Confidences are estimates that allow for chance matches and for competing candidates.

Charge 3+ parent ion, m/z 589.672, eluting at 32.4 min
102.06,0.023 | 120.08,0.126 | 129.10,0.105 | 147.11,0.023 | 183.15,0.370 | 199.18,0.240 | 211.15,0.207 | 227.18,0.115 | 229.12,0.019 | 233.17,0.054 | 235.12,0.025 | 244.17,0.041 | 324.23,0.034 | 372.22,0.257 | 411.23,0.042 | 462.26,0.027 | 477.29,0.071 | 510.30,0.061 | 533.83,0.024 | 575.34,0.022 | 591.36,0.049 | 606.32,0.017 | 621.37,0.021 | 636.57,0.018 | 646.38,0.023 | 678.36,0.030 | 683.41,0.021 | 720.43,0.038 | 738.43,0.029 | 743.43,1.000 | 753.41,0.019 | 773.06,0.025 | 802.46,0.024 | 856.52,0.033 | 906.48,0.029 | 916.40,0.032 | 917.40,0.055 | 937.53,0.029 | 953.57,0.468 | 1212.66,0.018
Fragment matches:
147.11: y1 +K
244.17: y2 +P
591.36: y5 +PHL
738.43: y6 +F
937.53: y8 +AQ
1212.66: y11 +GAF
683.41: b7
129.10: y1-H2O
211.15: b2-NH3
753.41: b14-H2O++
120.08: immonium F
Best hit: VKDLVGAFAQFPHLPK (very likely, 90%)
Monoisotopic mass: 1765.9879 Da
Explained intensity: 17%
Backbone bonds with an ion: 7 of 15
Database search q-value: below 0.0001
Protein: DUF499 domain-containing protein (GFC01_12375, A0A6N7ISI3)
Residues: 761-776
Residues whose order the peaks leave open: V1-V5, G6-A7, A9-Q10, P12-L14
Looks chimeric with: ILPIPAIEVSK (2+), giving b2 227.18, b3 324.23, y4 462.26, y5 575.34, y6 646.38, y7 743.43, y8 856.52, y9 953.57

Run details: Taxon: Desulfofundulus sp. TPOSR. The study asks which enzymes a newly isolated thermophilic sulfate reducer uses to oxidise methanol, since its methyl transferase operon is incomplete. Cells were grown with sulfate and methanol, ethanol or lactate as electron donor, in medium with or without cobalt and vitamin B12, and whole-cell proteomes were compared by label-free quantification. Conditions of this sample: strain: TPOSR (DSM 110707); genome: GCF_011393055.1; material: cells; treatment: lactate (20 mM) as electron donor; time: mid-exponential phase. For digestion, trypsin was used. Peptides were fragmented with HCD and the spectra were recorded on Orbitrap Exploris 480.